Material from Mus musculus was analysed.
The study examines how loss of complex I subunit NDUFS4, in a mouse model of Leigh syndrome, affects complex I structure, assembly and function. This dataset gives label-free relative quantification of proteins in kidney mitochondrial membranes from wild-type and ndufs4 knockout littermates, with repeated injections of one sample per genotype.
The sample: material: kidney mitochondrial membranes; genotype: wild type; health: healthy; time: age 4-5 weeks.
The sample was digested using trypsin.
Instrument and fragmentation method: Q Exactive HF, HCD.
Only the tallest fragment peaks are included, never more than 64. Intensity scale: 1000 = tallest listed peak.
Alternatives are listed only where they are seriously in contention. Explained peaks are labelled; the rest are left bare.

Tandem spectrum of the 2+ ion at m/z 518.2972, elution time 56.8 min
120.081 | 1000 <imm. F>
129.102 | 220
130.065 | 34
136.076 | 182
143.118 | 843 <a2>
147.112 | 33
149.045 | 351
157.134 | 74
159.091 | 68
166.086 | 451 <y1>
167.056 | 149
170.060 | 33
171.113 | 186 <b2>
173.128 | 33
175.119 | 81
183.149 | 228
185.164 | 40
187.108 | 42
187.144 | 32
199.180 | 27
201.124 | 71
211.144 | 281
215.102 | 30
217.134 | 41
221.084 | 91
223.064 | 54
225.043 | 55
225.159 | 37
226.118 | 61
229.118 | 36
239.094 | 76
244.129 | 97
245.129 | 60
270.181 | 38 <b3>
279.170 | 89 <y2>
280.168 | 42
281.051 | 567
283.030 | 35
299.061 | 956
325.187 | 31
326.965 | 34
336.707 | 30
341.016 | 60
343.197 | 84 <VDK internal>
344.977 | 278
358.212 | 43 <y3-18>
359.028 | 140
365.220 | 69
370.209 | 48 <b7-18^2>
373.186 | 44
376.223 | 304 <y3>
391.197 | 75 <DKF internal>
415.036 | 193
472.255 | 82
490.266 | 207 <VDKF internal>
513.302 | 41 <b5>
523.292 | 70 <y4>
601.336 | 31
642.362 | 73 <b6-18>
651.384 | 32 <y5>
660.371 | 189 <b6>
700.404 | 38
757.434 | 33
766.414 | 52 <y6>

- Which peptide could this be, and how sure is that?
  GLVDKFPLF (0.99)